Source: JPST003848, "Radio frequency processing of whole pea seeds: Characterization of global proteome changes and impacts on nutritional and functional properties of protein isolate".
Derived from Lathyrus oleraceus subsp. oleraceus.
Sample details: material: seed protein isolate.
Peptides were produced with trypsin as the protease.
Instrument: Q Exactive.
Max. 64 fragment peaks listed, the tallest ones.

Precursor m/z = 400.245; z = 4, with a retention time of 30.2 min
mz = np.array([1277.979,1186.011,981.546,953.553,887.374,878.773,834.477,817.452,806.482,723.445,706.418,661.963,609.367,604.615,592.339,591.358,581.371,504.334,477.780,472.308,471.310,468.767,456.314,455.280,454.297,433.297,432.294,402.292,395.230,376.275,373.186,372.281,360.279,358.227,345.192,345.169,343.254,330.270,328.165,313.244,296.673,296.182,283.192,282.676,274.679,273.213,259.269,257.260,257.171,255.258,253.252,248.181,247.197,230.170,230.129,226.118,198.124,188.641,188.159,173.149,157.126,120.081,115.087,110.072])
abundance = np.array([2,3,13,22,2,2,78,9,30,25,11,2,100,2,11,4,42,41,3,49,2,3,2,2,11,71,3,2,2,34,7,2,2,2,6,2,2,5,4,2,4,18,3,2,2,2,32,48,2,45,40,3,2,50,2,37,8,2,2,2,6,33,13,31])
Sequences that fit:
1. K(tmt)NHPQFLAGK(tmt) 95%
Calculated mass: 1596.9506 Da
Bonds covered: 8 of 9
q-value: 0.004
Source protein: Cupin type-1 domain-containing protein (KIW84_024656, A0A9D5BCZ9)
Protein positions: 365-374
Organism: Pisum sativum
Observed mass: 1596.951 Da
Residues whose order the peaks leave open: K1-N2
Assigned peaks: 110.072 Imm-H, 120.081 Imm-F, 188.641 y1++, 198.124 internal PQ-CO, 226.118 internal PQ, 230.170 cleaved tag, 296.182 b3-H2O++, 296.673 b3-NH3++, 330.270 a1+, 373.186 internal PQF, 376.275 y1+, 433.297 y2+, 454.297 b2-H2O+, 455.280 b2-NH3+, 472.308 b2+, 504.334 y3+, 581.371 a3+, 591.358 b3-H2O+, 592.339 b3-NH3+, 609.367 b3+, 706.418 b4+, 806.482 a5+, 817.452 b5-NH3+, 834.477 b5+, 953.553 a6+, 981.546 b6+